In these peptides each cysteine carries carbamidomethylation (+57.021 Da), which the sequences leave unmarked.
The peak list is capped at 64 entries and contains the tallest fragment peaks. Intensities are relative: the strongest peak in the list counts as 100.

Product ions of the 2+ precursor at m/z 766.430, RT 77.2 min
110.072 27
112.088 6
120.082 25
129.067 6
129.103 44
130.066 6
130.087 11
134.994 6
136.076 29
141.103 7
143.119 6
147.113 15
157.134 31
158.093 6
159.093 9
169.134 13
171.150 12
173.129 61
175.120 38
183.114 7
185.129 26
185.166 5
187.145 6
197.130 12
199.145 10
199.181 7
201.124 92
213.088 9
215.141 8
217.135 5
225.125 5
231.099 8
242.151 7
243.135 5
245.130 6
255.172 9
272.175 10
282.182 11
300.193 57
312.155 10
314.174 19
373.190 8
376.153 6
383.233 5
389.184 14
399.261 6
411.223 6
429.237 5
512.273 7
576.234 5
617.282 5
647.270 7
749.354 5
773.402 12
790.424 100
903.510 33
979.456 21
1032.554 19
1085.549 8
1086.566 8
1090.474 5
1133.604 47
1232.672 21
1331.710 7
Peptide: SIVVTEIPYQLNR, probability 99%
Modifications: none | Formula: C69H114N18O21 | Theoretical neutral mass: 1530.8406 Da | Backbone bonds with an ion: 7 of 12 | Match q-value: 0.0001 | Observed mass: 1530.845 Da
Ions assigned: 112.088 Imm-R-17; 136.076 Imm-Y; 158.093 y1-17; 171.150 internal-VV-28; 173.129 a2; 175.120 y1; 183.114 b2-18; 199.145 internal-VV; 201.124 b2; 213.088 internal-TE-18; 215.141 internal-EI-28; 225.125 internal-EI-18; 231.099 internal-TE; 242.151 internal-QL; 243.135 internal-EI; 282.182 b3-18; 300.193 b3; 389.184 internal-PYQ; 399.261 b4; 429.237 internal-VVTE; 773.402 y6-17; 790.424 y6; 903.510 y7; 1032.554 y8; 1133.604 y9; 1232.672 y10

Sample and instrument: Organisms in this study: Candidatus Kuenenia stuttgartensis and Candidatus Brocadia sapporoensis. Protein cleavage by trypsin. MS2 spectra: HCD, acquired on Q Exactive.